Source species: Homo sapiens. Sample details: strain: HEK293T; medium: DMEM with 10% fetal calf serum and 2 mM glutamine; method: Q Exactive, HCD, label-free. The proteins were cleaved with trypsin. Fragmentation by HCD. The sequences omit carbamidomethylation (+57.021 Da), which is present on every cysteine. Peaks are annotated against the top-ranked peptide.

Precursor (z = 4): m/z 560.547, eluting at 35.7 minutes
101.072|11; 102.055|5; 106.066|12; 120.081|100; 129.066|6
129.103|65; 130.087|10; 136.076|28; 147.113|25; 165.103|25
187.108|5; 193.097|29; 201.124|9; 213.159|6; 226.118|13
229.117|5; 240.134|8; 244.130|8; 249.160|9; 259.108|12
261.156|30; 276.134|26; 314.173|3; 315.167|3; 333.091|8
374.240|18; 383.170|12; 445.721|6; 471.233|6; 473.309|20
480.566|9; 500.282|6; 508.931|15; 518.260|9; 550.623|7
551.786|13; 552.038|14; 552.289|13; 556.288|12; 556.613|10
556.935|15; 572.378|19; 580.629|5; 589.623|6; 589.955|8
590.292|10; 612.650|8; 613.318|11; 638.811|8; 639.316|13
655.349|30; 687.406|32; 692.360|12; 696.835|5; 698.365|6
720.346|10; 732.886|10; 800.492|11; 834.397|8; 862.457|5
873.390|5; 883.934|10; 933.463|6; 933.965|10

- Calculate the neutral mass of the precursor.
  (m/z − 1.00728) × 4 = 2238.159 Da.

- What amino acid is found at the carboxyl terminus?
  K (lysine).

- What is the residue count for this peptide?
  19 residues in total.

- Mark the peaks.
  120.08 (F immonium), 129.10 (y1-H2O), 687.41 (y6), 261.16 (y2), 655.35 (y17(3+)), 136.08 (Y immonium), 276.13 (b2), 147.11 (y1), 473.31 (y4), 572.38 (y5), 374.24 (y3), 639.32 (b11(2+) 13C), 259.11 (b2-NH3), 556.29 (precursor-NH3(4+)), 800.49 (y7), 101.07 (Q immonium), 720.35 (b12(2+)), 732.89 (y12(2+)), 883.93 (b15(2+)), 130.09 (y1-NH3), 590.29 (b5), 933.97 (b16(2+) 13C), 201.12 (int. ID-CO), 480.57 (b12(3+)), 518.26 (b13(3+)), 612.65 (y16(3+)), 638.81 (b11(2+)), 244.13 (y2-NH3), 589.96 (b15(3+) 13C), 834.40 (b14(2+)), 550.62 (y14(3+)), 698.37 (b18(3+)), 589.62 (b15(3+)), 445.72 (b8(2+)), 933.46 (b16(2+)), 213.16 (int. VI), 229.12 (int. ID), 102.06 (E immonium), 314.17 (int. DVV), 315.17 (int. KGE)

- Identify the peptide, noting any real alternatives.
  FQKGEGKDEEKYIDVVINK
Chance of being right: 0.99

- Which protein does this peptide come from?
  KH domain-containing, RNA-binding, signal transduction-associated protein 3 (KHDRBS3, O75525), residues 34 to 52.

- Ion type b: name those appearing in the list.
  b2, b5, b8, b11, b12, b13, b14, b15, b16 and b18.

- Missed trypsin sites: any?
  missed=3; after K3, K7 and K11.

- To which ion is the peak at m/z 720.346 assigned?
  Ion: b12(2+). m/z: 720.346. Corresponds to the first 12 residues (FQKGEGKDEEKY), charge 2+.